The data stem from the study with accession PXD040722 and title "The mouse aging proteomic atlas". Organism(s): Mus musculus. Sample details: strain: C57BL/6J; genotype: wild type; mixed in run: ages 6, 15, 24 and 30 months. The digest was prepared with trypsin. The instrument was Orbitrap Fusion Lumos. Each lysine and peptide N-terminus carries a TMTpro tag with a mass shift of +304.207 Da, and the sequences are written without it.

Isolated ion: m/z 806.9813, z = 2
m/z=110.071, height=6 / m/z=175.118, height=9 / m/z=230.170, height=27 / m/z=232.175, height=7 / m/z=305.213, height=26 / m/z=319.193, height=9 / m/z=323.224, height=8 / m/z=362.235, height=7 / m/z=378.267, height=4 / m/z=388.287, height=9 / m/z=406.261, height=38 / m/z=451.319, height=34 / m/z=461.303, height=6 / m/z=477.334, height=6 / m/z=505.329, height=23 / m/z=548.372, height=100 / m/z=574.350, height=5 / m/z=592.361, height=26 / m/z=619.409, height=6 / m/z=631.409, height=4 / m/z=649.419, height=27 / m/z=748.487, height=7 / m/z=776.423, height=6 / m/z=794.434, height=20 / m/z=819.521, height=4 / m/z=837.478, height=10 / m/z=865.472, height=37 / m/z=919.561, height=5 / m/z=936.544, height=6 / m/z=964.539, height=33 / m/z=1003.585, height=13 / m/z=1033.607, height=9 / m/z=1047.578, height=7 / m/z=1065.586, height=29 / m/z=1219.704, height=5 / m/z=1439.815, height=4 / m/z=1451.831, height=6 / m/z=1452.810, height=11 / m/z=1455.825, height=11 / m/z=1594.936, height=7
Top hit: TVSW(ox)AVTPK - 90%
Elemental formula: C62[13C]14H123N13[15N]4O20; Share of listed intensity explained: 75%; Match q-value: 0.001
Interpreted peaks: y_2 = 548.372, b_1 = 406.261, b_5 = 865.472, y_1 = 451.319, b_6 = 964.539, b_7 = 1065.586, y_3 = 649.419, tag ion = 305.213, b_3 = 592.361, b_2 = 505.329, b_4 = 794.434, y_6-H2O = 1003.585, a_5 = 837.478, b_7-H2O = 1047.578, y_4 = 748.487, a_2 = 477.334, b_4-H2O = 776.423, a_6 = 936.544, b_3-H2O = 574.350, y_3-H2O = 631.409, a_1 = 378.267, y_5 = 819.521